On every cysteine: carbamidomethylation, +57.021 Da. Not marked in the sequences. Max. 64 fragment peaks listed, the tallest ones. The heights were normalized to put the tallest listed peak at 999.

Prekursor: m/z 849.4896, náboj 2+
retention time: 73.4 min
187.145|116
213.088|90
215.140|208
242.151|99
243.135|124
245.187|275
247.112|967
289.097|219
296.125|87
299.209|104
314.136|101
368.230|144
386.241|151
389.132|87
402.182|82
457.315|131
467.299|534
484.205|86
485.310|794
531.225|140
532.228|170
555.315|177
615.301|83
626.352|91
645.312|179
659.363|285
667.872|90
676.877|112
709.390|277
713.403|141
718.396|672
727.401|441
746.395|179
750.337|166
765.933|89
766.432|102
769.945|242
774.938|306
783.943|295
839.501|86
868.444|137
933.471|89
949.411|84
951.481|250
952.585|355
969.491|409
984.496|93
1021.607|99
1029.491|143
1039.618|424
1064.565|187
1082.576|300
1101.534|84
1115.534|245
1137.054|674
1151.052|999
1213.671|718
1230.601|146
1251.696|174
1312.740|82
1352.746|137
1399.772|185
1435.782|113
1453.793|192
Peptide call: GLKSVPKEISPDTTLL
Match confidence: very strong, 99%
Molecular formula: C76H132N18O25; Matched intensity: 54%; Bond coverage: 10 of 15; Observed mass: 1696.965 Da
Peak assignments: 187.145 int(TL-CO); 213.088 int(PD); 215.140 int(TL); 243.135 int(EI); 245.187 y2; 296.125 int(PDT-H2O); 299.209 b3; 314.136 int(PDT); 368.230 b4-H2O; 386.241 b4; 457.315 a5; 467.299 b5-H2O; 485.310 b5; 555.315 int(PKEIS); 626.352 b12++; 659.363 y6; 667.872 b13-H2O++; 676.877 b13++; 718.396 b14-H2O++; 727.401 b14++; 746.395 y7; 774.938 b15-H2O++; 783.943 b15++; 839.501 b8; 952.585 b9; 1021.607 b10-H2O; 1039.618 b10; 1213.671 y11; 1251.696 b12; 1312.740 y12; 1352.746 b13; 1399.772 y13; 1435.782 b14-H2O; 1453.793 b14

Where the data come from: Derived from Homo sapiens. Conditions of this sample: method: Orbitrap Fusion Lumos, chymotrypsin digest, EThcD. The enzyme used for digestion was chymotrypsin. Peptides were fragmented with HCD.